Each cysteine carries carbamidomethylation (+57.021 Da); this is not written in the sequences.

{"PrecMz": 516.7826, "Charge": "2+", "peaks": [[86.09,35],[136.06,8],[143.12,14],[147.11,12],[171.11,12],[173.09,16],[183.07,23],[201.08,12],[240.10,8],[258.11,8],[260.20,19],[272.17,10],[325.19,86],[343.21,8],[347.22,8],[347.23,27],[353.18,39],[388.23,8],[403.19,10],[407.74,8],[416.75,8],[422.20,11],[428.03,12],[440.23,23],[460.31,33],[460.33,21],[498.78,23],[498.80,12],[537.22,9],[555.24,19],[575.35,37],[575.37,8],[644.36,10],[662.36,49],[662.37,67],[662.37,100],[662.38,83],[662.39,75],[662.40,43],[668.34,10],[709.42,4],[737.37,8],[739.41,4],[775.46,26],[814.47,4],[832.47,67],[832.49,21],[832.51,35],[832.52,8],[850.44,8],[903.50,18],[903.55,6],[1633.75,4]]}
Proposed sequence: EAGLSDLSLK, probability 0.99
Calculated monoisotopic mass: 1031.5499 Da
Error: +0.7 ppm
Intensity explained: 45%
Bonds covered: 9 of 9
Source protein: Outer membrane protein W (ompW, P0A915)
Position in protein: 141-150
Taxon: Escherichia coli
Ions assigned: imm. L/I at 86.09; GL-CO internal at 143.12; y1+ at 147.11; GL internal at 171.11; a2+ at 173.09; b2-H2O+ at 183.07; b2+ at 201.08; b3-H2O+ at 240.10; b3+ at 258.11; y2+ at 260.20; y3+ at 347.23; b4-H2O+ at 353.18; y7++ at 388.23; y8-H2O++ at 407.74; y8++ at 416.75; y4+ at 460.31; b6-H2O+ at 555.24; y5+ at 575.35; y6-H2O+ at 644.36; y6+ at 662.37; y7+ at 775.46; y8-H2O+ at 814.47; y8+ at 832.47; y9+ at 903.50

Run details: The sample was prepared from Escherichia coli. Recorded for this sample: extract: phosphopeptide enrichment. Digestion: trypsin. Acquisition was done on TripleTOF 5600.